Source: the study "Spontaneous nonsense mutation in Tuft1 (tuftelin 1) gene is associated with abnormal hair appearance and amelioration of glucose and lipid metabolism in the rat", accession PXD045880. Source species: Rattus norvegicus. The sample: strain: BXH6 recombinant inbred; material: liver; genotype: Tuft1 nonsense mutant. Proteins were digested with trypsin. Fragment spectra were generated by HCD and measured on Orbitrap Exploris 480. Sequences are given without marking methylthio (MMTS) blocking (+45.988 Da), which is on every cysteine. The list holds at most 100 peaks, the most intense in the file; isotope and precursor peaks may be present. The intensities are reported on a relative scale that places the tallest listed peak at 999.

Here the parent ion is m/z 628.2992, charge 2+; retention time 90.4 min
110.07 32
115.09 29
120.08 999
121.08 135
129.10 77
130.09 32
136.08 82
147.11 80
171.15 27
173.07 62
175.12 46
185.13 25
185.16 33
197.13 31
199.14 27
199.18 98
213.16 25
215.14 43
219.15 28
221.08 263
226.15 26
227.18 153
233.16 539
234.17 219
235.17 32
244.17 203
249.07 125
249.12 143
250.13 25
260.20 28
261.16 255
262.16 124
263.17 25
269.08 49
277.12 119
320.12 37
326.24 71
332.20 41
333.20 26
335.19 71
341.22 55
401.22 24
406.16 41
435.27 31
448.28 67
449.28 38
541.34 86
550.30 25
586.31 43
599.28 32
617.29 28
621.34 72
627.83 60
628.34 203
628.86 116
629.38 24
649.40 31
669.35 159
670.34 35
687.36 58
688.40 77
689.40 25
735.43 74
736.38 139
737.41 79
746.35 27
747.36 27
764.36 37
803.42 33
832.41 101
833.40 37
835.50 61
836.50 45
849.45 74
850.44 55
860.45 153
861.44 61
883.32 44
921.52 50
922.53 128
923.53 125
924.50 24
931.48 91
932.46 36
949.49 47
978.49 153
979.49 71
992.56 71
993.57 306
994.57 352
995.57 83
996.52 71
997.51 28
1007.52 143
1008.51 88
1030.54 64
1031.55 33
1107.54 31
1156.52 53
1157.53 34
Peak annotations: 147.11: y1 +K, 244.17: y2 +P, 541.34: y5 +PTV, 688.40: y6 +F, 803.42: y7 +D, 860.45: y8 +G, 1007.52: y9 +F, 1156.52: y10 +C, 249.07: b2 +VC, 129.10: y1-H2O, 130.09: y1-NH3, 226.15: y2-H2O, 221.08: a2, 320.12: FGD internal, 120.08: immonium F, 121.08: immonium F iso1, 1008.51: y9 iso1, 1157.53: y10 iso1
Leading candidate: VCFGDFPTVPK
Est. probability: 99%
Modified residues: only the fixed ones
Formula: C58H86N12O15S2
Precursor mass error: +4.9 ppm
Matched intensity: 30%
Bond coverage: 8 of 10
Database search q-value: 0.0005
Observed mass: 1254.584 Da
Order taken from the database: P7-V9
Another precursor seems to contribute: FLASVSTVLTSK [z=2] - 261.16: b2, 332.20: b3, 335.19: y3, 448.28: y4, 735.43: y7, 921.52: y9, 992.56: y10